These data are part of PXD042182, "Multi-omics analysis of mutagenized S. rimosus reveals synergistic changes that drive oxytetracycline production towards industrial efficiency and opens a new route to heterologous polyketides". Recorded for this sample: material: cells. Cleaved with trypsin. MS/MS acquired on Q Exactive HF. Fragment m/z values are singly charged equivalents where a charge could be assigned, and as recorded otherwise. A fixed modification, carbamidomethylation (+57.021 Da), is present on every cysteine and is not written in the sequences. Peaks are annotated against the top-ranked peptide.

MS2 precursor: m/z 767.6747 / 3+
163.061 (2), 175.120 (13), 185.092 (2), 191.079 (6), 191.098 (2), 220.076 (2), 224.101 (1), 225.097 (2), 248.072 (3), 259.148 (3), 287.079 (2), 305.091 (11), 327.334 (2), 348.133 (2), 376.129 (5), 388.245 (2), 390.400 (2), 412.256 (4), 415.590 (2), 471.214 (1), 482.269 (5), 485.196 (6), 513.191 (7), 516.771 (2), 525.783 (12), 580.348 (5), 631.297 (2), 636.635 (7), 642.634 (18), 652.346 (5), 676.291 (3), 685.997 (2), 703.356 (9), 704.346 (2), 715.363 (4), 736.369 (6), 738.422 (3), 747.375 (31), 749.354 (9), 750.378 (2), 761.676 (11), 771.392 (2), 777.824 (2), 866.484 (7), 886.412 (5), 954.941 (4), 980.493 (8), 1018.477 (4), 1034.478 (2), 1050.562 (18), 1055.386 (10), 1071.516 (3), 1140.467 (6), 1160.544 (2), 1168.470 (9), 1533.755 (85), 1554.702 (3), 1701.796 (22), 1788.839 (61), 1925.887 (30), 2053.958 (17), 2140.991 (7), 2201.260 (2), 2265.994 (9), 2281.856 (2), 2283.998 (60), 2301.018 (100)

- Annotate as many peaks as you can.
  y1 = 175.120, y3 = 388.245, y4(2+) = 259.148, y6 = 747.375, y9 = 1034.478, y12(2+) = 652.346, y14(2+) = 771.392, y15 = 1701.796, y16 = 1788.839, y17 = 1925.887, y19 = 2053.958, y20 = 2140.991, b2 = 248.072, b3 = 305.091, b4 = 376.129, b5 = 513.191, b10 = 1055.386, b11 = 1168.470, b15(2+) = 777.824, y16-17(2+) = 886.412, y17-17(2+) = 954.941, y19-18(2+) = 1018.477, b3-18 = 287.079, a2 = 220.076, a4 = 348.133, a5 = 485.196, a11 = 1140.467, p-18(3+) = 761.676, p = 2301.018

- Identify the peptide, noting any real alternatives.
  * CSGAHSCTHGLVTADTEEGRR | almost certain

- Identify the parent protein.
  Acyl-CoA dehydrogenase, middle domain (SRIMR7_00525, A0ABY3YSB8), residues 118 to 138.